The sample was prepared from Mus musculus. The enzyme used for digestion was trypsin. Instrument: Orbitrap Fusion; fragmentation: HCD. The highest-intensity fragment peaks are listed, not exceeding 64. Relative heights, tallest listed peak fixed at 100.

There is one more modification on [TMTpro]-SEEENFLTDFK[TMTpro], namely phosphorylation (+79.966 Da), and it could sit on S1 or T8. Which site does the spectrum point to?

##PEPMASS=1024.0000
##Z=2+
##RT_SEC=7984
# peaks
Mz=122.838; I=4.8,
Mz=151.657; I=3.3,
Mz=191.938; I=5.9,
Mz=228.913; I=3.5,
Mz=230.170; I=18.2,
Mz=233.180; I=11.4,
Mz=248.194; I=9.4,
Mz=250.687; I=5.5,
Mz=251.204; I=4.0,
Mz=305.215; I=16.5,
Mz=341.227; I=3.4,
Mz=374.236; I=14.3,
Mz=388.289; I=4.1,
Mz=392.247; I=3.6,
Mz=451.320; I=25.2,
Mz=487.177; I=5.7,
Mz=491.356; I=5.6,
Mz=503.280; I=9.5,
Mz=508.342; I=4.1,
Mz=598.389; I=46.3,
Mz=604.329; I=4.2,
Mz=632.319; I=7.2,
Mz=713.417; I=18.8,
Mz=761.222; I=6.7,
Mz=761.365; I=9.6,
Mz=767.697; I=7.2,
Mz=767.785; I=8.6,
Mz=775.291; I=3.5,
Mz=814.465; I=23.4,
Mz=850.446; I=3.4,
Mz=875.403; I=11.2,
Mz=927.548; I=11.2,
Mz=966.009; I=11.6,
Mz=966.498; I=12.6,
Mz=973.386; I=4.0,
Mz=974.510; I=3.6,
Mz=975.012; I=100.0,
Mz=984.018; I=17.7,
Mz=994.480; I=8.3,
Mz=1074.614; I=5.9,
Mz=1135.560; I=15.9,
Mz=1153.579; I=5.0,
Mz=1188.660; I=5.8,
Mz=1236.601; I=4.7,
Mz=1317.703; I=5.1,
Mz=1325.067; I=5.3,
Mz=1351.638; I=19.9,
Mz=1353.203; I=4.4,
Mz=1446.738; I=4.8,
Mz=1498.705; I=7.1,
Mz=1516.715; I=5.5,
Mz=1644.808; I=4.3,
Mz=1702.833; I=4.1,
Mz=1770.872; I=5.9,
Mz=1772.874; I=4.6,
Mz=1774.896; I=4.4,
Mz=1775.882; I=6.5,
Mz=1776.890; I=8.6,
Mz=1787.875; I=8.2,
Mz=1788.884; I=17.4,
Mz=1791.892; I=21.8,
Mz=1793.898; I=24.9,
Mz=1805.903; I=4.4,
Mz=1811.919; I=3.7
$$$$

Modification at S1 explains y4 at 814.465, y5 at 927.548 and y6 at 1074.614; modification at T8 does not. S1 is the site: [TMTpro]-S[Phospho]EEENFLTDFK[TMTpro].

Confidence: 0.99
Annotated peaks:
- precursor-H3PO4++, 975.012
- y2, 598.389
- y1, 451.320
- y4, 814.465
- b9-H3PO4, 1351.638
- y3, 713.417
- tag ion, 305.215
- b7-H3PO4, 1135.560
- b5-H3PO4, 875.403
- y5, 927.548
- b4-H3PO4, 761.365
- b2-H3PO4, 503.280
- b3-H3PO4, 632.319
- b10-H3PO4, 1498.705
- y6, 1074.614
- y7, 1188.660
- y8, 1317.703
- y9, 1446.738
- b8-H3PO4, 1236.601
- b5, 973.386